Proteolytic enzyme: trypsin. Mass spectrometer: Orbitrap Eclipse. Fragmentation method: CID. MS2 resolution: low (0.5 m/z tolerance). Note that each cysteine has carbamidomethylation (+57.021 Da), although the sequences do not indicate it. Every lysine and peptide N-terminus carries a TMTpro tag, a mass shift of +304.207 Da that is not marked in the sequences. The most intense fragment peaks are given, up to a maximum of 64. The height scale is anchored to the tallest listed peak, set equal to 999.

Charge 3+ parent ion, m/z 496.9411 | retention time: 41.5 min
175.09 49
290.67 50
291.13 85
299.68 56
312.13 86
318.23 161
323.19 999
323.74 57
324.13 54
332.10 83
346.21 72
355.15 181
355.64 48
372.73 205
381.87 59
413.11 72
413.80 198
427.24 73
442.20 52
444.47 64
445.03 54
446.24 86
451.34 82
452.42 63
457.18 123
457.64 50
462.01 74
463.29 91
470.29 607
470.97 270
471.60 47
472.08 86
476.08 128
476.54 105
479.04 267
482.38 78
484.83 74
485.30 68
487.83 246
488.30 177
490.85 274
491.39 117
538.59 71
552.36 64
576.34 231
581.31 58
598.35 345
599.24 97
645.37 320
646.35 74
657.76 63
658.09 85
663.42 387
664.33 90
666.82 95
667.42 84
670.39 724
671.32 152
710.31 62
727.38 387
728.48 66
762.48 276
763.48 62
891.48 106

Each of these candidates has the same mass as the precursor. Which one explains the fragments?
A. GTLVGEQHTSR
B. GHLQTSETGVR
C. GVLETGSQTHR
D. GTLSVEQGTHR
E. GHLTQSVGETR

D. Matched b and y ions stand at 5 for A, 2 for B, 4 for C, 15 for D and 3 for E.

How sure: 0.99
Assigned peaks:
mz,ion
175.09,y1
290.67,y5-H2O^2+
299.68,y5^2+
312.13,y2
355.15,y6-H2O^2+
372.73,b5-H2O^2+
381.87,b5^2+
413.80,y7^2+
446.24,b6^2+
457.18,y8^2+
463.29,b2
470.29,y4
576.34,b3
598.35,y5
599.24,y5 13C
645.37,b4-H2O
646.35,b4-H2O 13C
658.09,b10^2+
663.42,b4
664.33,b4 13C
710.31,y6-NH3
727.38,y6
728.48,y6 13C
762.48,b5
763.48,b5 13C
891.48,b6